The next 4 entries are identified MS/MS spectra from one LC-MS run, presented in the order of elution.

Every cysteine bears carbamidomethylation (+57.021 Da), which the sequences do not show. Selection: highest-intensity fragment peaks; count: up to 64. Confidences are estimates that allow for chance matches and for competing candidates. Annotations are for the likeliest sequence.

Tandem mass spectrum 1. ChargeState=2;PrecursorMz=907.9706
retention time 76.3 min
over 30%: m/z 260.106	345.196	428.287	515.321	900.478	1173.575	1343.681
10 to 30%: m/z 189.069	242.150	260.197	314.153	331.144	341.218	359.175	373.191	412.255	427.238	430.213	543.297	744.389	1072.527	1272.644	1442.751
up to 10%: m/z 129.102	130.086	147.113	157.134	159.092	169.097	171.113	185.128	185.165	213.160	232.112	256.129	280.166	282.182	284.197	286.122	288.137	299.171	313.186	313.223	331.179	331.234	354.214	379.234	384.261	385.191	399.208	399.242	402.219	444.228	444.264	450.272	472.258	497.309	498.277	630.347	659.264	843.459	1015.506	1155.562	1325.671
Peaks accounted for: 147.113 is y1 +K; 260.197 is y2 +L; 331.234 is y3 +A; 428.287 is y4 +P; 515.321 is y5 +S; 630.347 is y6 +D; 744.389 is y7 +N; 843.459 is y8 +V; 900.478 is y9 +G; 1015.506 is y10 +D; 1072.527 is y11 +G; 1173.575 is y12 +T; 1272.644 is y13 +V; 1343.681 is y14 +A; 1442.751 is y15 +V; 189.069 is b2 +MG; 260.106 is b3 +A; 373.191 is b4 +I; 472.258 is b5 +V; 543.297 is b6 +A; 129.102 is y1-H2O; 130.086 is y1-NH3; 313.223 is y3-H2O; 497.309 is y5-H2O; 1155.562 is y12-H2O; 1325.671 is y14-H2O; 232.112 is a3; 345.196 is a4; 444.264 is a5; 157.134 is AI-CO internal; 169.097 is PA internal; 171.113 is VA internal; 185.128 is AI internal; 185.165 is IV-CO internal; 213.160 is IV internal; 242.150 is GAI internal; 256.129 is SPA internal; 282.182 is PAL internal; 284.197 is AIV internal; 341.218 is GAIV internal
Best hit: MGAIVAVTGDGVNDSPALK
Certainty: 0.99
Chemical formula: C77H131N21O27S; Theoretical neutral mass: 1813.9244 Da; Precursor mass error: +1.2 ppm

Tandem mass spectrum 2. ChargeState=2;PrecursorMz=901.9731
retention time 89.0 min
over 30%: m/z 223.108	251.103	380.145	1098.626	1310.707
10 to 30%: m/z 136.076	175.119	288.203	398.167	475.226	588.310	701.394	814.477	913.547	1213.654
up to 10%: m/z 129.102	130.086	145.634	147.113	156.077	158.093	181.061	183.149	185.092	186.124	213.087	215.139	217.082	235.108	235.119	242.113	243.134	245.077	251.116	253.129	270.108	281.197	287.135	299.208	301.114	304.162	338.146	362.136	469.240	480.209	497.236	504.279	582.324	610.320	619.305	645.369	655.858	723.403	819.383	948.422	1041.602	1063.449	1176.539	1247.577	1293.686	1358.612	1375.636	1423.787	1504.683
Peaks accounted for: 175.119 is y1 +R; 304.162 is y2 +E; 475.226 is y4 +GN; 588.310 is y5 +I; 701.394 is y6 +I; 814.477 is y7 +I; 913.547 is y8 +V; 1041.602 is y9 +Q; 1098.626 is y10 +G; 1213.654 is y11 +D; 1310.707 is y12 +P; 655.858 is y12^2; 1423.787 is y13 +L; 251.103 is b2 +SY; 380.145 is b3 +E; 158.093 is y1-NH3; 287.135 is y2-NH3; 1293.686 is y12-NH3; 362.136 is b3-H2O; 223.108 is a2; 185.092 is PD-CO internal; 213.087 is PD internal; 215.139 is EL-CO internal; 243.134 is EL internal; 270.108 is PDG internal; 301.114 is DGQ internal; 398.167 is PDGQ internal; 497.236 is PDGQV internal; 610.320 is PDGQVI internal; 136.076 is Imm-Y
Best hit: SYELPDGQVIIIGNER
Certainty: 0.99
Chemical formula: C79H127N21O27; Theoretical neutral mass: 1801.9210 Da; Precursor mass error: +5.9 ppm

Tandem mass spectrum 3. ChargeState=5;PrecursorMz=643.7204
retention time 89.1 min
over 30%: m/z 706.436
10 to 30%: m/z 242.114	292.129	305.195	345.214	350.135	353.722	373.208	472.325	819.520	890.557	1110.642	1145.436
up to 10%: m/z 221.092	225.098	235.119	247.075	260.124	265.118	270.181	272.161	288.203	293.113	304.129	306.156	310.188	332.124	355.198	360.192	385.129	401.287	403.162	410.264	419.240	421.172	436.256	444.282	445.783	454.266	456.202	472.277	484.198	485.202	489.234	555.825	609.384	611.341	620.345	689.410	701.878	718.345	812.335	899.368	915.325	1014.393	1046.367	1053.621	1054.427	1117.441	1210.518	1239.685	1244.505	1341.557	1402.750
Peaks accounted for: 288.203 is y2 +LR; 401.287 is y3 +I; 472.325 is y4 +A; 609.384 is y5 +H; 305.195 is y5^2; 706.436 is y6 +P; 353.722 is y6^2; 819.520 is y7 +L; 410.264 is y7^2; 890.557 is y8 +A; 445.783 is y8^2; 1053.621 is y9 +Y; 1110.642 is y10 +G; 555.825 is y10^2; 1239.685 is y11 +E; 620.345 is y11^2; 1402.750 is y12 +Y; 701.878 is y12^2; 260.124 is b3 +TTG; 373.208 is b4 +L; 472.277 is b5 +V; 689.410 is y6-NH3; 611.341 is y11-H2O^2; 242.114 is b3-H2O; 355.198 is b4-H2O; 454.266 is b5-H2O; 345.214 is a4; 444.282 is a5; 221.092 is GY internal; 225.098 is SH internal; 235.119 is PH internal; 265.118 is YE-CO internal; 270.181 is GLV internal; 272.161 is TGL internal; 292.129 is GYA internal; 293.113 is YE internal; 306.156 is PHA internal; 332.124 is YEG-H2O internal; 350.135 is YEG internal; 360.192 is PVY internal; 419.240 is ALPH internal; 421.172 is EGYA internal; 489.234 is PVYE internal
Best hit: TTGLVCDSGDGVSHMVPVYEGYALPHAILR
Certainty: 0.90
Chemical formula: C141H220N38O44S2; Theoretical neutral mass: 3213.5587 Da; Precursor mass error: +2.1 ppm

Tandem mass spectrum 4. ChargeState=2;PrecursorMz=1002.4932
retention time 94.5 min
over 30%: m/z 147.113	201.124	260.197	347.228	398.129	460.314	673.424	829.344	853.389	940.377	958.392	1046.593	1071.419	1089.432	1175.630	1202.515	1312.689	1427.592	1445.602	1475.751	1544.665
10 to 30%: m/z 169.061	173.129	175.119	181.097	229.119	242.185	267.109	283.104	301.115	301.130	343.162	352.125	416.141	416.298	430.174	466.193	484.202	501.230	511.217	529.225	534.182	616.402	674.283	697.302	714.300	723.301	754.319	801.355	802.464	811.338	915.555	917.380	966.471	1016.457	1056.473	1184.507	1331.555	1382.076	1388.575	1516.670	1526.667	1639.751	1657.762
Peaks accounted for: 147.113 is y1 +K; 260.197 is y2 +L; 347.228 is y3 +S; 460.314 is y4 +I; 616.402 is y6 +GV; 673.424 is y7 +G; 802.464 is y8 +E; 915.555 is y9 +I; 1046.593 is y10 +M; 1175.630 is y11 +E; 1312.689 is y12 +H; 1475.751 is y13 +Y; 301.115 is b3 +EGN; 416.141 is b4 +D; 529.225 is b5 +L; 829.344 is b7 +YH; 958.392 is b8 +E; 1089.432 is b9 +M; 1202.515 is b10 +I; 1331.555 is b11 +E; 1388.575 is b12 +G; 1445.602 is b13 +G; 723.301 is b13^2; 1544.665 is b14 +V; 1657.762 is b15 +I; 242.185 is y2-H2O; 169.061 is b2-H2O; 283.104 is b3-H2O; 398.129 is b4-H2O; 511.217 is b5-H2O; 674.283 is b6-H2O; 811.338 is b7-H2O; 940.377 is b8-H2O; 1071.419 is b9-H2O; 1184.507 is b10-H2O; 1427.592 is b13-H2O; 714.300 is b13-H2O^2; 1526.667 is b14-H2O; 1639.751 is b15-H2O; 501.230 is a5; 801.355 is a7; 1516.670 is a14; 173.129 is IS-CO internal; 201.124 is IS internal; 229.119 is DL internal; 267.109 is HE internal; 301.130 is YH internal; 343.162 is NDL internal; 430.174 is YHE internal
Best hit: EGNDLYHEMIEGGVISLK
Certainty: 0.99
Chemical formula: C87H138N22O30S; Theoretical neutral mass: 2002.9670 Da; Precursor mass error: +2.4 ppm

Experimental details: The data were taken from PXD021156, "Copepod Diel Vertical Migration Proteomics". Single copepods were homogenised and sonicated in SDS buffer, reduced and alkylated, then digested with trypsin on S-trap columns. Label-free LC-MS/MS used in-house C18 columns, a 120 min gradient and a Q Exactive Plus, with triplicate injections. Sample details: organism: Pleuromamma xiphias; material: whole body (single copepod); setting: open ocean, subtropical Atlantic, plankton tow. Proteolysis was carried out with trypsin. For these spectra the fragmentation method was HCD.